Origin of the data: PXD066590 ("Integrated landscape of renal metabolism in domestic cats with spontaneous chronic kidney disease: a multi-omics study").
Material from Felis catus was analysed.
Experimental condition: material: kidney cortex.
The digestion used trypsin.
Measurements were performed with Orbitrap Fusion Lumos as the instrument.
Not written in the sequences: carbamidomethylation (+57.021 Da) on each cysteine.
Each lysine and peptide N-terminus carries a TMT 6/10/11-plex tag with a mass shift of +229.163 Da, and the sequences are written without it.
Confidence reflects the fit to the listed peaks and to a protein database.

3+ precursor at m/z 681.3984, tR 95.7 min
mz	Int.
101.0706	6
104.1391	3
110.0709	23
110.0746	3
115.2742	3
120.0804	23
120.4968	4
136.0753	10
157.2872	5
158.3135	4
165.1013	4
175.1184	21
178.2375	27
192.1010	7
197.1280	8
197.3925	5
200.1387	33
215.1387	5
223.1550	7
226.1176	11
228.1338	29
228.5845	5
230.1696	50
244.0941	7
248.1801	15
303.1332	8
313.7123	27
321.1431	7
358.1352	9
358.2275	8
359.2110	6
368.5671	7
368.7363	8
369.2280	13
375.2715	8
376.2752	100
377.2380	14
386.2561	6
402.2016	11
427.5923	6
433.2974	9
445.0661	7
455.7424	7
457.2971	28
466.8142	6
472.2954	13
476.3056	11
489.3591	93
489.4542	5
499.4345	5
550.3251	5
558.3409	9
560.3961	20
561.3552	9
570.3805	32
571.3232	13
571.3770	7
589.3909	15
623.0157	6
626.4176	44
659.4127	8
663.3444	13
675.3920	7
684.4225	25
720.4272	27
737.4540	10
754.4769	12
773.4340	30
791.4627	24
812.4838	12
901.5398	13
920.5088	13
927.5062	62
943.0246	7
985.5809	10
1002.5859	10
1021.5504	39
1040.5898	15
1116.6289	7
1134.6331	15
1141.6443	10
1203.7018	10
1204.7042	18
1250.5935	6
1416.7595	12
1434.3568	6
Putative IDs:
1) QVLNQDLTFQHIK: secure
Elemental formula: C87[13C]8H154N22[15N]2O25 | Monoisotopic mass: 2041.1726 Da | Backbone bonds with an ion: 12 of 12 | From protein: palmitoyl-protein hydrolase (LYPLAL1, A0ABI7W568) | Location: 44-56
Assignments:
376.2752	y(1)
489.3591	y(2)
626.4176	y(3)
313.7123	y(3)++
754.4769	y(4)
901.5398	y(5)
1002.5859	y(6)
558.3409	y(7)++
358.2275	b(1)
457.2971	b(2)
570.3805	b(3)
684.4225	b(4)
812.4838	b(5)
927.5062	b(6)
1040.5898	b(7)
1141.6443	b(8)
1416.7595	b(10)
737.4540	y(4)-NH3
369.2280	y(4)-NH3++
675.3920	parent-H2O+++
197.1280	internal LT-H2O
200.1387	internal LN-CO
215.1387	internal LT
228.1338	internal LN
244.0941	internal QD
358.1352	internal NQD
101.0706	imm. Q
110.0709	imm. H
120.0804	imm. F
230.1696	tag ion